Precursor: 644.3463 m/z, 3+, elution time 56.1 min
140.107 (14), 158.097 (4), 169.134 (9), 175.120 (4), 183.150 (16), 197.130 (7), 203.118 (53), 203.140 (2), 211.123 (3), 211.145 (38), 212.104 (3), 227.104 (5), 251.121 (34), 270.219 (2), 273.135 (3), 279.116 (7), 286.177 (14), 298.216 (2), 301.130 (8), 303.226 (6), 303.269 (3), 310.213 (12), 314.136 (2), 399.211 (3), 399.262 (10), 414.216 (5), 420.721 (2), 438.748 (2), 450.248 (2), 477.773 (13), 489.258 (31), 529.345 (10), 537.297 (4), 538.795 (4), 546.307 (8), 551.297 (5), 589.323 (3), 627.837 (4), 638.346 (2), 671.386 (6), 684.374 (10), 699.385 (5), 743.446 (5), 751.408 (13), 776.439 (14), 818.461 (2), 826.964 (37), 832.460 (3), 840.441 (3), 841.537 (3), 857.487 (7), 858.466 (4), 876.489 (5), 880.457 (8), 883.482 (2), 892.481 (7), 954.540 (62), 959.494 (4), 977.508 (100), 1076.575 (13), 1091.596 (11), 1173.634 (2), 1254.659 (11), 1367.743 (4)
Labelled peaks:
| m/z | ion |
|---|---|
| 175.120 | y1 +R |
| 529.345 | y4 +K[+56.0262]LG |
| 743.446 | y6 +VD |
| 857.487 | y7 +N |
| 954.540 | y8 +P |
| 477.773 | y8^2 |
| 1091.596 | y9 +H |
| 546.307 | y9^2 |
| 1254.659 | y10 +Y |
| 627.837 | y10^2 |
| 1367.743 | y11 +I |
| 684.374 | y11^2 |
| 776.439 | y12^2 +K[+56.0262] |
| 826.964 | y13^2 +T |
| 892.481 | y14^2 +M |
| 279.116 | b2 +FM |
| 840.441 | b6 |
| 420.721 | b6^2 |
| 977.508 | b7 +H |
| 489.258 | b7^2 |
| 537.297 | y9-18^2 |
| 818.461 | y13-17^2 |
| 883.482 | y14-18^2 |
| 959.494 | b7-18 |
| 251.121 | a2 |
| 638.346 | precursor-18^3 |
| 212.104 | PN internal |
| 273.135 | YH-28 internal |
| 286.177 | TK[+56.0262] internal |
| 301.130 | YH internal |
| 399.262 | TK[+56.0262]I internal |
| 414.216 | IYH internal |
Putative IDs: {"FMTK[+56.0262]IYHPNVDK[+56.0262]LGR": "85%"}
Error: +1.9 ppm; Share of listed intensity explained: 63%; Backbone bonds with an ion: 11 of 14; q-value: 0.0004; Source protein: Ubiquitin-conjugating enzyme E2 N (UBE2N, P61088); Protein positions: 71-85; Protein's organism: Homo sapiens; Measured neutral mass: 1930.017 Da; Order not shown by the fragments: V10-D11, K12-G14

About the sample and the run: Sampled organism(s): Homo sapiens. Experimental condition: strain: U2OS; material: cells (histone gel bands from total extract). Protease used: trypsin. These are HCD spectra acquired on Q Exactive HF.